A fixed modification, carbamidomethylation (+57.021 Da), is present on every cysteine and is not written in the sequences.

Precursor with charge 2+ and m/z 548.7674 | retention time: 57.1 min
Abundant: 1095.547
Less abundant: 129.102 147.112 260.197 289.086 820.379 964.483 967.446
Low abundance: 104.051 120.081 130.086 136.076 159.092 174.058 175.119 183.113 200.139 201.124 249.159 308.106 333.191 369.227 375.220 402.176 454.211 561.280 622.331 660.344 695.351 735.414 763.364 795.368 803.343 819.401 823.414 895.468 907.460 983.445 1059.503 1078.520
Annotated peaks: 147.112 -> y1, 454.211 -> y3, 695.351 -> y5, 823.414 -> y6, 983.445 -> y7, 402.176 -> b3, 803.343 -> b6, 129.102 -> y1-H2O, 130.086 -> y1-NH3, 120.081 -> F immonium
Assignment: LCQLQCFK
Match confidence: 90%
Modifications: only the fixed ones
Precursor mass error: -0.3 ppm
Cleavages seen: 6 of 7
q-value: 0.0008
Likely also present: KFCVGGNWK, charge 2, m/z 548.27; its peaks: 333.191 -> y2, 561.280 -> y5, 660.344 -> y6, 820.379 -> y7, 967.446 -> y8

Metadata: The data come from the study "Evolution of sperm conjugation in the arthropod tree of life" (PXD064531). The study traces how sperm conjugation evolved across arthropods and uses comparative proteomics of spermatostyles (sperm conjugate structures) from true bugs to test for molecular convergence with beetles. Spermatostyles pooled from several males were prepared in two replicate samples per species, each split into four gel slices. The sample: organism: Cuerna striata; material: spermatostyles (pooled from several males); extract: SDS-PAGE gel slice, in-gel tryptic digest; fraction: gel slice 3. The digesting enzyme was trypsin. MS/MS acquired on Orbitrap Fusion Lumos.